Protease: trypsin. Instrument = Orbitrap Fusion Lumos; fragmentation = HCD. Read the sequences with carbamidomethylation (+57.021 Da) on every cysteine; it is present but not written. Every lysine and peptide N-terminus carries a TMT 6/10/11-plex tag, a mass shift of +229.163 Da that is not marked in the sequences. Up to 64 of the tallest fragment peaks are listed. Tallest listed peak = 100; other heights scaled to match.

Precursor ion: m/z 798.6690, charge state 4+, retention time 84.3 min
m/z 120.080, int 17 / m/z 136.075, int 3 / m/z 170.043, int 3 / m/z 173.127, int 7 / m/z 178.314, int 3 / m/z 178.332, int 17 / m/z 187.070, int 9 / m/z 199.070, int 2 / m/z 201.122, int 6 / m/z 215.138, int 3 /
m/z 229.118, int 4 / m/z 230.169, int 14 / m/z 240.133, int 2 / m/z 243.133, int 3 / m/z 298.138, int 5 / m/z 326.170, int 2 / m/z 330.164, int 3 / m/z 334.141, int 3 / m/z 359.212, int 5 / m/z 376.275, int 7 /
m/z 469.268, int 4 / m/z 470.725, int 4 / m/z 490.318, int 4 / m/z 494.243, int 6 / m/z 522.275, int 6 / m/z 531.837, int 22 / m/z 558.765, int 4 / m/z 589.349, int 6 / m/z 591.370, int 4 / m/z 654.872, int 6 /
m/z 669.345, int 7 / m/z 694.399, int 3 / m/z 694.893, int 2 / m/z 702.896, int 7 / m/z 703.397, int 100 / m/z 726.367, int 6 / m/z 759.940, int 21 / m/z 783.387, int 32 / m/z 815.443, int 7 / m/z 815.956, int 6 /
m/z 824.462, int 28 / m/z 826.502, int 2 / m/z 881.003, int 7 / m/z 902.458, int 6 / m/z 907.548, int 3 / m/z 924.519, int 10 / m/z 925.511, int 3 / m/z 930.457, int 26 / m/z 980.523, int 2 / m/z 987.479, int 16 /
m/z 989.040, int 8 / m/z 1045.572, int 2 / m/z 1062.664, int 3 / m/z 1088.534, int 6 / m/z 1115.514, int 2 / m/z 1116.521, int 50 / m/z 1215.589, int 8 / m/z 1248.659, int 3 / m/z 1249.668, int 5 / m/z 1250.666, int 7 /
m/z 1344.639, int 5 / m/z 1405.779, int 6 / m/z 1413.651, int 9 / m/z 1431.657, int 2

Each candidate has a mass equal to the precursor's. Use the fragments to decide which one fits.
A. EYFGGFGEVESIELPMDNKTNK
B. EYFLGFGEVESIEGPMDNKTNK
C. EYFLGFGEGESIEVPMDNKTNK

A. Counting the matched b and y ions gives 26 for A, 13 for B and 13 for C.

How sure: 99%
Labelled peaks:
| m/z | ion |
|---|---|
| 120.08 | F immonium |
| 136.08 | Y immonium |
| 173.13 | SI-CO internal |
| 187.07 | GE internal |
| 201.12 | SI internal |
| 215.14 | IE-CO internal |
| 229.12 | EV internal |
| 230.17 | intact tag |
| 243.13 | IE internal |
| 330.16 | ESI internal |
| 334.14 | FGE internal |
| 359.21 | b1 |
| 376.28 | y1 |
| 469.27 | y8^3 |
| 490.32 | y2 |
| 522.28 | b2 |
| 531.84 | y5^2 |
| 589.35 | y6^2 |
| 591.37 | y3 |
| 654.87 | y7^2 |
| 669.35 | b3 |
| 703.40 | y8^2 |
| 726.37 | b4 |
| 759.94 | y9^2 |
| 783.39 | b5 |
| 815.96 | y10-NH3^2 |
| 824.46 | y10^2 |
| 881.00 | y11^2 |
| 902.46 | a6 |
| 924.52 | y12^2 |
| 930.46 | b6 |
| 980.52 | y13-NH3^2 |
| 987.48 | b7 |
| 989.04 | y13^2 |
| 1062.66 | y5 |
| 1116.52 | b8 |
| 1215.59 | b9 |
| 1344.64 | b10 |
| 1405.78 | y8 |
| 1413.65 | b11-H2O |
| 1431.66 | b11 |